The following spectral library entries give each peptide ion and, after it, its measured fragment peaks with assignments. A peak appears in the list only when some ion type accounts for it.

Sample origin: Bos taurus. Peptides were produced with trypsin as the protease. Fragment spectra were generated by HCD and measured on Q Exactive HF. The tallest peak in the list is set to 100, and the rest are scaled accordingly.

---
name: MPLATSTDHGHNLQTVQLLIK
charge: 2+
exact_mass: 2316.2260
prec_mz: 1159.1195
Mz: [147.11,242.15,260.20,282.18,342.18,355.23,373.28,413.22,486.36,614.42,688.32,752.36,793.87,802.88,817.37,843.40,852.41,902.47,907.44,907.95,916.44,954.44,955.45,963.99,964.48,972.98,1011.46,1029.52,1030.03,1148.52,1150.11,1150.62,1262.57,1306.79,1363.80,1375.65,1500.85,1503.69,1703.84,1704.84,1831.89]
relInt: [14,10,16,14,24,12,22,18,27,27,12,22,37,23,25,24,30,17,24,29,100,11,13,13,25,64,11,18,37,12,19,37,11,13,21,18,24,15,11,18,13]
label: ["y(1)","int LQ","y(2)","int PLA","b(3)","int QLL","y(3)","b(4)","y(4)","y(5)","b(13)(2+)","b(14)(2+)","b(15)-18(2+)","b(15)(2+)","b(8)","b(16)-18(2+)","b(16)(2+)","y(16)(2+)","b(17)-18(2+)","b(17)-18(2+) 13C","b(17)(2+)","b(9)","b(9) 13C","b(18)-18(2+)","b(18)-17(2+)","b(18)(2+)","b(10)","b(19)(2+)","b(19)(2+) 13C","b(11)","prec-18(2+)","prec-17(2+)","b(12)","y(11)","y(12)","b(13)","y(13)","b(14)","b(16)","b(16) 13C","b(17)"]
Match confidence: 98%

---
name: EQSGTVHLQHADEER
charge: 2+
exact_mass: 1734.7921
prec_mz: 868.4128
Mz: [110.07,158.09,175.12,240.10,258.11,304.16,338.18,433.20,485.20,548.23,567.77,617.30,619.26,696.32,721.33,739.85,756.33,795.37,852.42,859.40,859.89,884.38,980.46,997.47,1134.53,1233.60,1303.59,1478.68]
relInt: [10,9,100,22,49,24,9,27,11,12,26,12,22,12,11,20,38,10,10,85,62,37,12,48,66,16,12,18]
label: ["imm H","y(1)-17","y(1)","b(2)-18","b(2)","y(2)","int TVH","y(3)","b(5)-18","y(4)","y(9)(2+)","y(10)(2+)","y(5)","y(12)(2+)","b(7)-18","y(13)(2+)","y(6)","y(14)-17(2+)","b(8)","prec-18(2+)","prec-17(2+)","y(7)","b(9)","y(8)","y(9)","y(10)","b(12)","y(13)"]
Match confidence: 90%

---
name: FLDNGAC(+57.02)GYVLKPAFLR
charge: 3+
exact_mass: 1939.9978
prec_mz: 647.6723
Mz: [120.08,136.08,175.12,233.16,261.16,287.10,603.36,662.36,726.40,731.46,840.92,844.54,943.61,1163.70,1323.72]
relInt: [100,14,44,88,22,12,71,16,14,24,15,35,29,22,17]
label: ["imm F","imm Y","y(1)","a(2)","b(2)","int DNG","y(5)","y(11)(2+)","y(13)(2+)","y(6)","y(15)(2+)","y(7)","y(8)","y(10)","y(11)"]
Match confidence: 99%

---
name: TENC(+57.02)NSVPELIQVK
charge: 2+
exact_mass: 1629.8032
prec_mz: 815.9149
Mz: [129.10,130.09,147.11,203.10,231.10,345.14,374.24,487.33,826.50,925.58,1012.61,1126.64]
relInt: [13,9,20,11,18,7,10,10,100,10,12,11]
label: ["y(1)-18","y(1)-17","y(1)","a(2)","b(2)","b(3)","y(3)","y(4)","y(7)","y(8)","y(9)","y(10)"]
Match confidence: 90%